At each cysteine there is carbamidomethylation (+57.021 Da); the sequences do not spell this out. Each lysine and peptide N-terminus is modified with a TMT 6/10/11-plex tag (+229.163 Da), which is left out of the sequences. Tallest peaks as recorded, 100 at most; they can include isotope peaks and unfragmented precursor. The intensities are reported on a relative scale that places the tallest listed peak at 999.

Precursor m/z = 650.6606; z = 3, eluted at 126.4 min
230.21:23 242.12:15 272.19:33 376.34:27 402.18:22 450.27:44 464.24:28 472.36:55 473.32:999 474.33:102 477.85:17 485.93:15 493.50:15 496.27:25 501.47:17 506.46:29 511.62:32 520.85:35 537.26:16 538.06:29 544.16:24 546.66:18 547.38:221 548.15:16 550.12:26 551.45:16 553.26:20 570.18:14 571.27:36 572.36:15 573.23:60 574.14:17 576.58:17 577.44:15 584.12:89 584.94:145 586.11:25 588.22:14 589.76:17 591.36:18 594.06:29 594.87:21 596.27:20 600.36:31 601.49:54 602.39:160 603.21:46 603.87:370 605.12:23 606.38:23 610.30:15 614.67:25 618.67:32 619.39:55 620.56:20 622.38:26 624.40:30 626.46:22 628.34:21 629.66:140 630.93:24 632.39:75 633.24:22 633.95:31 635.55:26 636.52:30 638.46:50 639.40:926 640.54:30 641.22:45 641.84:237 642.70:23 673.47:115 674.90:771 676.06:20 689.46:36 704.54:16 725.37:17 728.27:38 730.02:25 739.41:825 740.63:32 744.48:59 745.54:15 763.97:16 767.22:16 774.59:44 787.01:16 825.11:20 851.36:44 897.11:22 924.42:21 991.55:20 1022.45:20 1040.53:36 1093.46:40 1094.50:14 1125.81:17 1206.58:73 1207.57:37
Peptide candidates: {"MDECEQALAAEPK": 0.99}
Elemental formula: C76[13C]8H138N18[15N]2O28S2
Calculated monoisotopic mass: 1948.9640 Da
Precursor mass error: -2.1 ppm
Explained intensity: 64%
Peptide ends: one end was not made by the enzyme
Order not shown by the fragments: M1-Q6
Matched peaks: 473.32 is y2+ | 639.40 is b9++ | 739.41 is b11++ | 674.90 is b10++ | 603.87 is b8++ | 547.38 is b7++ | 602.39 is y3+ | 673.47 is y4+ | 474.33 is y2+ isotope | 1206.58 is b8+ | 744.48 is y5+ | 603.21 is y3+ isotope | 1093.46 is b7+ | 1207.57 is b8+ isotope | 376.34 is y1+ | 1022.45 is b6+ | 745.54 is y5+ isotope | 1094.50 is b7+ isotope

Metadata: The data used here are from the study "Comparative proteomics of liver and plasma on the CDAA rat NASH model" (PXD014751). The sample originates from Rattus norvegicus. Sample details: strain: Han Wistar (RjHan:WI); time: 12 weeks on diet; diet: CDAA and CSAA animals mixed in one TMT plex. Protein digestion was performed with trypsin. These are CID spectra acquired on Orbitrap Fusion Lumos. Fragment tolerance: 0.5 m/z.